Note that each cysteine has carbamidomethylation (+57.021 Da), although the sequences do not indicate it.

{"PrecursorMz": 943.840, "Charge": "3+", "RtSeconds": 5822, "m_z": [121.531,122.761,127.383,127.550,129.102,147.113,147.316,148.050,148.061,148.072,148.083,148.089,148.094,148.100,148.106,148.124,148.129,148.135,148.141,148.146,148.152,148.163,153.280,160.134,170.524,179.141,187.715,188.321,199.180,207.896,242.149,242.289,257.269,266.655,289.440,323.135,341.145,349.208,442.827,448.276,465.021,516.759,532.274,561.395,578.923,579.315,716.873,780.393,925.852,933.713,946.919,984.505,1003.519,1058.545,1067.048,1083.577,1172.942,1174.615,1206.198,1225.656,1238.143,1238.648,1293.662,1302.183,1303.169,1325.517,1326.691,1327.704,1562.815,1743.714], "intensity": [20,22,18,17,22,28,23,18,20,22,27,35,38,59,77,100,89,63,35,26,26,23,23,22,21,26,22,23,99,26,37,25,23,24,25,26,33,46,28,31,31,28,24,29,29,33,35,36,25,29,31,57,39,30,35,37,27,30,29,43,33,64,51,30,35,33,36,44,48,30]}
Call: LLQGATLQEALEHVTAAVYEIMVTTK
Match confidence: 90%
Alternative assignments: none
Modified residues: none
Elemental formula: C126H209N31O40S
Bond coverage: 12 of 25
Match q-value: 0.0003
Protein match: Pyridoxal kinase PdxY (pdxY, Q8X649)
Residues: 234-259
Neutral mass: 2828.498 Da
Peaks accounted for: 129.102 -> y1-H2O; 147.113 -> y1; 199.180 -> a2; 242.149 -> internal-AAV; 349.208 -> y3; 448.276 -> y4; 579.315 -> y5; 984.505 -> y8; 1067.048 -> y19++; 1083.577 -> y9; 1225.656 -> y11; 1238.143 -> y23++; 1238.648 -> y23++ iso1; 1293.662 -> y24-NH3++; 1302.183 -> y24++; 1326.691 -> y12; 1327.704 -> y12 iso1; 1562.815 -> y14

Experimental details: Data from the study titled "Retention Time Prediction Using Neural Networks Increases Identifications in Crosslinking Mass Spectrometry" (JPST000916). Biological source: Escherichia coli. The study develops a neural network (xiRT) to predict chromatographic retention times of crosslinked peptides and uses them to rescore crosslink identifications. Data come from a DSS-crosslinked E. coli lysate separated by SEC, SCX, hSAX and reversed-phase chromatography, and from a crosslinked Fanconi anaemia monoubiquitin ligase complex separated by SCX and reversed phase. The sample: material: Fanconi anaemia monoubiquitin ligase complex; extract: SCX fractionation; fraction: SCX 25 to 28. Digest: trypsin. Which instrument? Q Exactive.